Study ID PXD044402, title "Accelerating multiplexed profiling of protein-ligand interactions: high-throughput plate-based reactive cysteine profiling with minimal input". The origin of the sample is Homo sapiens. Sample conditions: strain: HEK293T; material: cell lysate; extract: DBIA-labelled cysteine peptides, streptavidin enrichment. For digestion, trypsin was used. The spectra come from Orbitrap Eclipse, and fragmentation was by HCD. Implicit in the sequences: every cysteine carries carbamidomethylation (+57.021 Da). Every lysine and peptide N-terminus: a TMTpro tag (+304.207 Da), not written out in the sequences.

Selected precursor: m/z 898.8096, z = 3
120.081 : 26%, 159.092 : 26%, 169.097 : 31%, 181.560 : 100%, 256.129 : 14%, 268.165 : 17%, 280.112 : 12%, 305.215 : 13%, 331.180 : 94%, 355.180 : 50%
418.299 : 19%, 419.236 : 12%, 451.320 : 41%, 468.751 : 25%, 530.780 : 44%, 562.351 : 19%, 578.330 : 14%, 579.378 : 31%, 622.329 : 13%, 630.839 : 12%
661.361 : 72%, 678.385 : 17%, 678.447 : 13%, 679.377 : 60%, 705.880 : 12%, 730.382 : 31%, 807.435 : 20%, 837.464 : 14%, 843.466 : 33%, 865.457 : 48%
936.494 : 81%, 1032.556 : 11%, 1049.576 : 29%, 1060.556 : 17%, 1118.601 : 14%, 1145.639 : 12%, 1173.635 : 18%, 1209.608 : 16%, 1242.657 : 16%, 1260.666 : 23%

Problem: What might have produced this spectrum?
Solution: LCTWAICFLTTSEEVQK
Conf.: secure, 99%

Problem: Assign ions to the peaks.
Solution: b5 (936.494) | b3-H2O (661.361) | b3 (679.377) | b4 (865.457) | y1 (451.320) | y2 (579.378) | b6 (1049.576) | immonium F (120.081) | immonium W (159.092) | b1 (418.299) | y2-NH3 (562.351) | b7 (1209.608) | b2 (578.330) | a4 (837.464) | y3 (678.447) | intact tag (305.215)